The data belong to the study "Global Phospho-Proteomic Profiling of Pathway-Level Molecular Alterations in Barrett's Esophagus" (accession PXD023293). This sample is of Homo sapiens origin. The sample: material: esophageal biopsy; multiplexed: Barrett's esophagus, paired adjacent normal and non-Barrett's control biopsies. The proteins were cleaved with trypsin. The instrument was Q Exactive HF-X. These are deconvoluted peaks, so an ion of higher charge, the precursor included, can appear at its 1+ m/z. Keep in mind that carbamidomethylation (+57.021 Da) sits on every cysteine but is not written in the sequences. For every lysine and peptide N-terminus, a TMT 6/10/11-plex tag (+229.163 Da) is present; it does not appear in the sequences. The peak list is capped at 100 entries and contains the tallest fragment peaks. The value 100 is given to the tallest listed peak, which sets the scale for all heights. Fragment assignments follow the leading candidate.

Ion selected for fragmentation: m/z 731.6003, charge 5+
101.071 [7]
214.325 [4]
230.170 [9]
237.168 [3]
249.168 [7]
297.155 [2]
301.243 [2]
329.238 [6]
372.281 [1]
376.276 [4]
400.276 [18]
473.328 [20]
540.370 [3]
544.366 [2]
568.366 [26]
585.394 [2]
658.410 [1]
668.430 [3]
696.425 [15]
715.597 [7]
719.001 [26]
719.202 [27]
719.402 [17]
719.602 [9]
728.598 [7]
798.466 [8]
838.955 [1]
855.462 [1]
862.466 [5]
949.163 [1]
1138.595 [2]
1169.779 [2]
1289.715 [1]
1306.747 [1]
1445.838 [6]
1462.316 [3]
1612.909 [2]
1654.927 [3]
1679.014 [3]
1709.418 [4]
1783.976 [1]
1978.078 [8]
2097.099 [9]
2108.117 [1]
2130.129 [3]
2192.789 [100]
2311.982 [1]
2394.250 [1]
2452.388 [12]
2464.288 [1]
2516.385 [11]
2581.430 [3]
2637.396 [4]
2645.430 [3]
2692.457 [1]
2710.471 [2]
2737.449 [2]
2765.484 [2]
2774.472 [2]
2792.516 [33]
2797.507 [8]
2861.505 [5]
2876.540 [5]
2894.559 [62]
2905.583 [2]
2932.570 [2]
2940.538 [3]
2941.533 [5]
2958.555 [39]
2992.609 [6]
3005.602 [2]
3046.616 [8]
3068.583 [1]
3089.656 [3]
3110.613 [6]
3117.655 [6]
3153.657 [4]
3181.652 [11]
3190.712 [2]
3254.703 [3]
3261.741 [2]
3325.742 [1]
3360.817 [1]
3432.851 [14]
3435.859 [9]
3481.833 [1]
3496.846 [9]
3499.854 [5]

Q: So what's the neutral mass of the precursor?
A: 3652.965 Da, from (m/z − 1.00728) × 5.

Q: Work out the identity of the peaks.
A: 376.276 -> y1, 473.328 -> y2, 237.168 -> y2++, 544.366 -> y3, 658.410 -> y4, 862.466 -> y6, 838.955 -> y11++, 2516.385 -> y17, 2645.430 -> y18, 2774.472 -> y19, 2861.505 -> y20, 2958.555 -> y21, 3254.703 -> y24, 3325.742 -> y25, 329.238 -> b1, 400.276 -> b2, 568.366 -> b4, 696.425 -> b5, 1138.595 -> b9, 1978.078 -> b15, 1289.715 -> b18++, 2792.516 -> b20, 3110.613 -> b23, 3181.652 -> b24, 798.466 -> y6-CH4SO, 1612.909 -> y11-CH4SO, 2452.388 -> y17-CH4SO, 2581.430 -> y18-CH4SO, 2710.471 -> y19-CH4SO, 2797.507 -> y20-CH4SO, 2894.559 -> y21-CH4SO, 2940.538 -> y21-H2O, 2941.533 -> y21-NH3, 3068.583 -> y22-H2O, 3190.712 -> y24-CH4SO, 3261.741 -> y25-CH4SO, 2932.570 -> b22-CH4SO, 3046.616 -> b23-CH4SO, 3117.655 -> b24-CH4SO, 301.243 -> a1, 372.281 -> a2, 540.370 -> a4, 668.430 -> a5, 3153.657 -> a24, 297.155 -> internal PAQ, 101.071 -> Q immonium, 230.170 -> tag ion

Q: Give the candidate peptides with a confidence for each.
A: VAPAQPSEEGPGRKDENKVDGM[Oxidation]NAPK, probability 0.99

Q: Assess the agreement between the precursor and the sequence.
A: The m/z calculates to 731.6004, so the error is -0.1 ppm.

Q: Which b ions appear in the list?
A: b1, b2, b4, b5, b9, b15, b18, b20, b23 and b24.